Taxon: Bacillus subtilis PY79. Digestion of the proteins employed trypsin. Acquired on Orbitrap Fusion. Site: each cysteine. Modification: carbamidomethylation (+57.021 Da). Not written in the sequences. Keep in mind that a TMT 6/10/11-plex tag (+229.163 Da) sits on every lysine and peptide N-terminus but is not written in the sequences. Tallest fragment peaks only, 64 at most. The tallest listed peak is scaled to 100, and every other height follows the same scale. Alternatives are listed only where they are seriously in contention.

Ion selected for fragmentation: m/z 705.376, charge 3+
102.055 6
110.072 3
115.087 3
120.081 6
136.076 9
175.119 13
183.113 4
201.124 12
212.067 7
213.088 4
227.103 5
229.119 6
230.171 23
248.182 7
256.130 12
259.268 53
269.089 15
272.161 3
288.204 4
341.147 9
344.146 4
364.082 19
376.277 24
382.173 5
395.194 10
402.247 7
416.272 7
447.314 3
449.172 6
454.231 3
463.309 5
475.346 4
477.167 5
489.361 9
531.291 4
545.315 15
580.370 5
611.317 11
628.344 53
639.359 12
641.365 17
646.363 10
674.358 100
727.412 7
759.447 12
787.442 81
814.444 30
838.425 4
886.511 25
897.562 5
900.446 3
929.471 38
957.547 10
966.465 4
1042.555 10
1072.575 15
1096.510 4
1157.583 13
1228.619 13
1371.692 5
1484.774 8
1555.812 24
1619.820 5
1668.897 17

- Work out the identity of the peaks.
  674.358 b4; 787.442 b5; 628.344 y5; 929.471 y8; 814.444 y7; 886.511 b6; 230.171 cleaved tag; 545.315 b3; 1072.575 b8; 1157.583 y10; 175.119 y1; 1228.619 y11; 759.447 a5; 201.124 int(VE-CO); 611.317 y5-NH3; 957.547 b7; 1042.555 y9; 646.363 a4; 341.147 int(PEN); 727.412 y6; 416.272 b2; 402.247 y3; 102.055 immonium E; 229.119 int(VE); 227.103 int(PE); 288.204 y2; 531.291 y4; 344.146 int(DLD); 454.231 int(PENI)

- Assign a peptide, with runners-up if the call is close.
  SVEELVADLDSVPENIR
Confidence: 99%
Also possible: none in contention